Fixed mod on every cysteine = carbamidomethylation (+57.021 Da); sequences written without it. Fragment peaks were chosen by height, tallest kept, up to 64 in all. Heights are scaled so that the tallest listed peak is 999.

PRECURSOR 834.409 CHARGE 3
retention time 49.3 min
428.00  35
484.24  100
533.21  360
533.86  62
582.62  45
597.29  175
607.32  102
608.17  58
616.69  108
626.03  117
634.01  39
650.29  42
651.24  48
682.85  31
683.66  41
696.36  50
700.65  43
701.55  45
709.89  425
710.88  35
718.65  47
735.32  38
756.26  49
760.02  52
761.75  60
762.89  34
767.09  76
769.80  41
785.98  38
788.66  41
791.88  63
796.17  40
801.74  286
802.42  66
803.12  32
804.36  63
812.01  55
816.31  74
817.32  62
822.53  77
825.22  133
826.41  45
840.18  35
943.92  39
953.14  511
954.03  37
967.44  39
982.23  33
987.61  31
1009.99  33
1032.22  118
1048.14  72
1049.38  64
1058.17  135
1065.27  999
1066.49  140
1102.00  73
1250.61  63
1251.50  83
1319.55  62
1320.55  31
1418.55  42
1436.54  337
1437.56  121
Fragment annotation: 607.32 (y5), 767.09 (y6 +C), 1065.27 (y9 +PNS), 533.21 (y9(2+)), 1251.50 (y11 +SV), 682.85 (y12(2+) +I), 761.75 (y14(2+) +GT), 953.14 (y18(2+)), 1058.17 (y20(2+) +PI), 484.24 (b5), 597.29 (b6 +I), 1250.61 (b13), 626.03 (b13(2+)), 1436.54 (b15 +SV), 1032.22 (b21(2+)), 756.26 (y7-H3PO4), 967.44 (y9-H3PO4), 616.69 (b13-H2O(2+)), 709.89 (b15-H2O(2+)), 801.74 (precursor-H3PO4(3+)), 1437.56 (b15 iso1)
Best hit: SLVSPIPSPTGTISVPNSCPAS(ph)PR, 95%
Theoretical neutral mass: 2500.2033 Da; Backbone bonds with an ion: 10 of 23; From protein: Forkhead box protein K1 (Foxk1, P42128); Order not shown by the fragments: S1-S4, P7-T10, G11-T12, S14-V15, P16-S18, P20-A21, S22-R24

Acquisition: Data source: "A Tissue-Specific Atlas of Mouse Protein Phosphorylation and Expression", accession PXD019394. This one is from Mus musculus. Experimental condition: run type: fraction series; material: testis; extract: phosphopeptides, SCX-IMAC enrichment; fraction: 3. Proteins were cut into peptides with trypsin. Data were collected with CID fragmentation on LTQ Orbitrap. The fragment scans are low resolution (about ±0.5 m/z).